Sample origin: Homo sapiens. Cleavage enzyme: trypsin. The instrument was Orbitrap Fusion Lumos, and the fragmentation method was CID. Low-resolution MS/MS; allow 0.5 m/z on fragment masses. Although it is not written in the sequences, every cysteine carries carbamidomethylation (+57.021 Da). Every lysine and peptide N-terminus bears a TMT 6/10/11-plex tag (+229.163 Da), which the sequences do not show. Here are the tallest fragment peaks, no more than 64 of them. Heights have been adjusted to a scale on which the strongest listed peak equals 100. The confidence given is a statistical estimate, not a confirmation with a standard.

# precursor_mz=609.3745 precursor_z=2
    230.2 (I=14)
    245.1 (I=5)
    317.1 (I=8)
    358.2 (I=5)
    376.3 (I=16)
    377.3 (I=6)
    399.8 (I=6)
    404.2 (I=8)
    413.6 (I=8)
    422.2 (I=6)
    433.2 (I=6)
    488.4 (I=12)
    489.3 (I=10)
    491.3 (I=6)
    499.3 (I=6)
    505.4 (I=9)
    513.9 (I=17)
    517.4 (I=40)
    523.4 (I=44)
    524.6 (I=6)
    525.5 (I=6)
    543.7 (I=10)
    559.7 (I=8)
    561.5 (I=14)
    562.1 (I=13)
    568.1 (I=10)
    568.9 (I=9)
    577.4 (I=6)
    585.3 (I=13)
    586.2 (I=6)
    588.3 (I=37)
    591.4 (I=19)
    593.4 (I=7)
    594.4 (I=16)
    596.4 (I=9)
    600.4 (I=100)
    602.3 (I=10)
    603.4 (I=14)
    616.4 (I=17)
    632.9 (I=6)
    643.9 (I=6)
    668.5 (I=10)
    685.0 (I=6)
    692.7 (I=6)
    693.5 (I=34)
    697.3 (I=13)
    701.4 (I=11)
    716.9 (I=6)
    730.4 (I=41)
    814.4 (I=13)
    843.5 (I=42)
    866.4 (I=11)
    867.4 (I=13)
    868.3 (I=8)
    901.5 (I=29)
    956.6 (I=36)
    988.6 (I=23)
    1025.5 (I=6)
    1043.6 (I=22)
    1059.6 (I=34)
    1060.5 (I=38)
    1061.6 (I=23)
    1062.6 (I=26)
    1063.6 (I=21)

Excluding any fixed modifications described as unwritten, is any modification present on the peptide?
No reportable modification.

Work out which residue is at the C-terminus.
Arginine (R).

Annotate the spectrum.
- 600.4: precursor-H2O^2+
- 843.5: b6
- 730.4: b5
- 517.4: b3
- 956.6: b7
- 901.5: y8
- 1043.6: b8
- 616.4: b4
- 376.3: a2
- 585.3: y5-NH3
- 814.4: y7
- 488.4: y4
- 701.4: y6
- 602.3: y5
- 404.2: b2
- 317.1: b1
- 499.3: b3-H2O
- 1025.5: b8-H2O
- 586.2: y5-NH3 iso1
- 245.1: y2-NH3
- 358.2: y3-NH3

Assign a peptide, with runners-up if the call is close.
SSLVNLLSR 0.99